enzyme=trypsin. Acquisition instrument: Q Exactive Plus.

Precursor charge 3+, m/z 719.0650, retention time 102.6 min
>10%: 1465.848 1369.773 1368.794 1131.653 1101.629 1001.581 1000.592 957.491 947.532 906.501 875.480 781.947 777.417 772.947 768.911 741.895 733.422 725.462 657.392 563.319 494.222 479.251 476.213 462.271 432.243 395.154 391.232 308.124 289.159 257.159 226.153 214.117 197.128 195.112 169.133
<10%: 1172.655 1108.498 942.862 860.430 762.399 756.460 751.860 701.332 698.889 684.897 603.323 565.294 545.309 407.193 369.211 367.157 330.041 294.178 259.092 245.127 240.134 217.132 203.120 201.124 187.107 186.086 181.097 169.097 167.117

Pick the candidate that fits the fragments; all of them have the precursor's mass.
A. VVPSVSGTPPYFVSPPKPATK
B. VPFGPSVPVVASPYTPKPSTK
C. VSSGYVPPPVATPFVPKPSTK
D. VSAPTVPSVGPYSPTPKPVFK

C: VSSGYVPPPVATPFVPKPSTK. The matched b and y ions number 0 for A, 4 for B, 13 for C and 4 for D.

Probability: 0.99
Annotated peaks: 167.117: internal-PP-CO, 169.097: b2-H2O, 169.133: internal-VP-CO, 187.107: b2, 195.112: internal-PP, 197.128: internal-VP, 217.132: internal-PF-CO, 226.153: internal-PK, 245.127: internal-PF, 308.124: internal-SGY, 369.211: internal-PVAT, 391.232: internal-VPPP, 395.154: internal-SSGY, 407.193: internal-SGYV, 432.243: y4, 462.271: internal-PPPVA, 476.213: b5-H2O, 494.222: b5, 563.319: internal-PPPVAT, 657.392: y6, 684.897: y13^2+, 733.422: y14^2+, 756.460: y7, 772.947: y15-H2O^2+, 781.947: y15^2+, 1000.592: y9, 1101.629: y10, 1172.655: y11, 1368.794: y13, 1465.848: y14